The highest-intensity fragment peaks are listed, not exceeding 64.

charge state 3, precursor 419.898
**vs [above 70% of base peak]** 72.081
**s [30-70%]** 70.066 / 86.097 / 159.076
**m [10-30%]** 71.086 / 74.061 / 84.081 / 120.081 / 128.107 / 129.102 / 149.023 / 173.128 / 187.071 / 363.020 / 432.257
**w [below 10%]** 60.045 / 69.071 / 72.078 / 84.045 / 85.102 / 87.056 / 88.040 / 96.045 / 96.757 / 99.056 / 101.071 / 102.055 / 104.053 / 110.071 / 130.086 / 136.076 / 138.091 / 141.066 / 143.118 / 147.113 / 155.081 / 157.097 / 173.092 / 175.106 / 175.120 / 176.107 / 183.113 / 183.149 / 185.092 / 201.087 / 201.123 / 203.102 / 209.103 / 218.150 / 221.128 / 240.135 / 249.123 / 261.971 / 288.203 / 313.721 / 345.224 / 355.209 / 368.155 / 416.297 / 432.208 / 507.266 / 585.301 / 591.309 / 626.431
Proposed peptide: TKDSPPSISVAR [0.90]
Mods: none
Molecular formula: C53H92N16O19
Backbone bonds with an ion: 5 of 11
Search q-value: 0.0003
Protein: valine--tRNA ligase (TRIADDRAFT_21001, B3RP34)
Location: 876-887
Measured neutral mass: 1256.672 Da
Fragment ions:
- 60.045: Imm-S
- 70.066: Imm-P
- 72.081: Imm-V
- 74.061: a1
- 84.081: Imm-K-NH3
- 86.097: Imm-L/I
- 88.040: Imm-D
- 173.092: b3 2+
- 175.120: y1
- 345.224: y3
- 432.208: b4
- 432.257: y4

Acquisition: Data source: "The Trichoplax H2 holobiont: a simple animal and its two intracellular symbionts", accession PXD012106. Sample source (organism): Trichoplax sp. H2. Recorded for this sample: material: whole animals. The sample was digested using trypsin. How were the spectra acquired? On Q Exactive, using HCD.